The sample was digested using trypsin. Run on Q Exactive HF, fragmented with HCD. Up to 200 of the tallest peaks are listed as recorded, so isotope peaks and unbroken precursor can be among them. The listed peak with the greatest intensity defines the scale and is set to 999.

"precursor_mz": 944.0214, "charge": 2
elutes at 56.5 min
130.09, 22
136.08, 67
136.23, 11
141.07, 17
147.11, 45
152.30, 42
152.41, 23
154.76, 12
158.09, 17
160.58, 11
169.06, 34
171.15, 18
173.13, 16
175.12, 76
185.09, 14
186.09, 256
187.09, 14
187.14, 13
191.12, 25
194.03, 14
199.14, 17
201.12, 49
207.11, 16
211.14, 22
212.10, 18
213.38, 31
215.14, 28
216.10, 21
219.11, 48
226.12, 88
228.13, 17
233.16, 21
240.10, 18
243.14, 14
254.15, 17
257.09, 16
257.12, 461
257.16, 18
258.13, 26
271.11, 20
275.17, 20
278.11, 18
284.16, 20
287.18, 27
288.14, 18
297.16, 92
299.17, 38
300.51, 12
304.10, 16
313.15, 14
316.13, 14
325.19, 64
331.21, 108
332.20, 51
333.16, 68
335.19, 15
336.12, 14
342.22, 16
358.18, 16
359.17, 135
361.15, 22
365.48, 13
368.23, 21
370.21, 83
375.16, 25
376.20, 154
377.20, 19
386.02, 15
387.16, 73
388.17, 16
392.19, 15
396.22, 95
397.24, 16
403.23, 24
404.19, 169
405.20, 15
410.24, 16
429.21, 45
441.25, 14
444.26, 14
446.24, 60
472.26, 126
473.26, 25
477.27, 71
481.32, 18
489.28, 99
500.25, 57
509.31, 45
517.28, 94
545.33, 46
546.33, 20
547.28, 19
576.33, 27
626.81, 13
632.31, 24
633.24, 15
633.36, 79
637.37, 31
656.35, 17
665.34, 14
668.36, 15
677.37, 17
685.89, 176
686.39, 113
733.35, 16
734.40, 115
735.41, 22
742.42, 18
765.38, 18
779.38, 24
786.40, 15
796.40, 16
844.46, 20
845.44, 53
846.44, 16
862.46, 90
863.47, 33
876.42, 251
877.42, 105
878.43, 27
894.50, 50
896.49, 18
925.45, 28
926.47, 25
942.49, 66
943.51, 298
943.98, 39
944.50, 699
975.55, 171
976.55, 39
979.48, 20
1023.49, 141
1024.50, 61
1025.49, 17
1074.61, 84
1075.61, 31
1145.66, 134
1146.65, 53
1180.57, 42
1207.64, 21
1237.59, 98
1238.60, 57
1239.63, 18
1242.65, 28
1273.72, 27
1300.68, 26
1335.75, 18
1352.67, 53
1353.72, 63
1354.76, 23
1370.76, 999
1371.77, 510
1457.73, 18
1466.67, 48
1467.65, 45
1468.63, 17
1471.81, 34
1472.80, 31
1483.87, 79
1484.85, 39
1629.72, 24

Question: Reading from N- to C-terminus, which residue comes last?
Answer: Lysine (K)

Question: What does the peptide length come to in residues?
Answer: Number of residues: 18.

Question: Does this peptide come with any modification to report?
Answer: The answer is no.

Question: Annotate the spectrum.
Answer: y(1) (147.11), y(2) (275.17), y(4) (477.27), y(6) (633.36), y(7) (734.40), y(8) (862.46), y(9) (975.55), y(10) (1074.61), y(11) (1145.66), y(12) (1273.72), y(12)^2 (637.37), y(13) (1370.76), y(13)^2 (685.89), y(14)^2 (742.42), b(2) (186.09), b(3) (257.12), b(4) (404.19), b(5) (517.28), y(1)-NH3 (130.09), y(8)-H2O (844.46), y(8)-NH3 (845.44), y(13)-NH3^2 (677.37), b(2)-NH3 (169.06), b(3)-NH3 (240.10), b(4)-NH3 (387.16), b(5)-NH3 (500.25), b(8)-NH3 (796.40), a(2) (158.09), a(4) (376.20), a(5) (489.28), internal-VT-CO (173.13), internal-AF-CO (191.12), internal-VT (201.12), internal-LP (211.14), internal-AF (219.11), internal-PQ (226.12), internal-PQA (297.16), internal-QAV (299.17), internal-AFL (332.20), internal-NAF (333.16), internal-PQAV (396.22), internal-NAFL (446.24), internal-PQAVI (509.31), b(2) iso1 (187.09), b(3) iso1 (258.13), a(4) iso1 (377.20), b(4) iso1 (405.20), y(13)^2 iso1 (686.39), y(7) iso1 (735.41), y(8)-NH3 iso1 (846.44), y(8) iso1 (863.47), y(9) iso1 (976.55), y(10) iso1 (1075.61), y(13) iso1 (1371.77)

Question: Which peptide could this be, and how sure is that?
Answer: ANAFLPQAVIQTGVTTQK (secure)

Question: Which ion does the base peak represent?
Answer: That peak, m/z 1370.76, is y(13): the last 13 residues (PQAVIQTGVTTQK), charge 1+.

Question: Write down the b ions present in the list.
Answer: b2, b3, b4 and b5.